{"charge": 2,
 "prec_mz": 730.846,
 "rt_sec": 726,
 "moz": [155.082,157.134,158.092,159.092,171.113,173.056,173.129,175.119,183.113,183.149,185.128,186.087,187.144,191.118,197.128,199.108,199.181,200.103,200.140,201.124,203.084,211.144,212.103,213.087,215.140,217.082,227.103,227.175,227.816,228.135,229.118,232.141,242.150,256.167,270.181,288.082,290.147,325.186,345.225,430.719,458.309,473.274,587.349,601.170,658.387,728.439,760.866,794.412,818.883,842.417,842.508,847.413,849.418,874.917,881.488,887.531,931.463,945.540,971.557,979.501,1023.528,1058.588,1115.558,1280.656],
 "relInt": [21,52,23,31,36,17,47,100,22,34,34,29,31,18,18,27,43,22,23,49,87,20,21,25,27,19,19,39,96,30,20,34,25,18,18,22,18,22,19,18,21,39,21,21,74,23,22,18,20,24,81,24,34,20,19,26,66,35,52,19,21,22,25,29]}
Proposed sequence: DGDDSELAAELIGR
Confidence: 99%
Lower-ranked matches: none in contention
Calculated mass: 1459.6791 Da; Intensity explained: 26%; Cleavages seen: 11 of 13; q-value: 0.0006; Measured neutral mass: 1459.677 Da
Peak annotations: {"y1-NH3": 158.092, "b2": 173.056, "y1": 175.119, "y2": 232.141, "internal LAA": 256.167, "b3": 288.082, "y3": 345.225, "y4": 458.309, "y5": 587.349, "b6-H2O": 601.170, "y6": 658.387, "y8": 842.508, "y9": 971.557, "y10": 1058.588}

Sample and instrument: Bacterial colonies isolated from retail chicken meat, screened with a chromogenic hippuricase assay for Campylobacter jejuni, were analysed by shotgun proteomics to verify species identity. Isolates with both positive and negative enzymatic results were included. Proteins were cut into peptides with trypsin. Analysis was carried out on Orbitrap Exploris 240.